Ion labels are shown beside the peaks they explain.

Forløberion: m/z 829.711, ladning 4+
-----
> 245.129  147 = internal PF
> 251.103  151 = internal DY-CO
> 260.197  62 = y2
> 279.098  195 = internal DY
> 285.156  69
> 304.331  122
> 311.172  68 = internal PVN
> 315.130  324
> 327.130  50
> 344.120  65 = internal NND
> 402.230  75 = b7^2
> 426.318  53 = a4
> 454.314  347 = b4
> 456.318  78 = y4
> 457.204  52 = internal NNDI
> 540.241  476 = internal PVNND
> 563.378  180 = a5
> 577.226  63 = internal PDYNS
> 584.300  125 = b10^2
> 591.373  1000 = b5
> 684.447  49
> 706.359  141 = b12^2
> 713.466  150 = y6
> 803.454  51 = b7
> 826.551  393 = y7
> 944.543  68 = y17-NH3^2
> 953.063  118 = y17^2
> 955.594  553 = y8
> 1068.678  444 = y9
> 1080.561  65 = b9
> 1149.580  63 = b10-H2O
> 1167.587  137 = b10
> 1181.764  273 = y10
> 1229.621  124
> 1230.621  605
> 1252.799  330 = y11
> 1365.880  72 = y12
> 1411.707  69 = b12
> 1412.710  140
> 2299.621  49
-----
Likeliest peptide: RVVVHPDYNSPFPVNNDIALIELTRPVIK
Confidence: almost certain, 99%
Chemical formula: C152H243N41O42
Theoretical neutral mass: 3314.8139 Da
Explained intensity: 80%
Observed mass: 3314.815 Da
Residues the ladder does not order: R1-V4, P6-D7, Y8-N9, P11-F12, P13-D17, T24-R25, P26-V27, I28-K29

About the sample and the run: The protease here was trypsin. Data acquired on Q Exactive.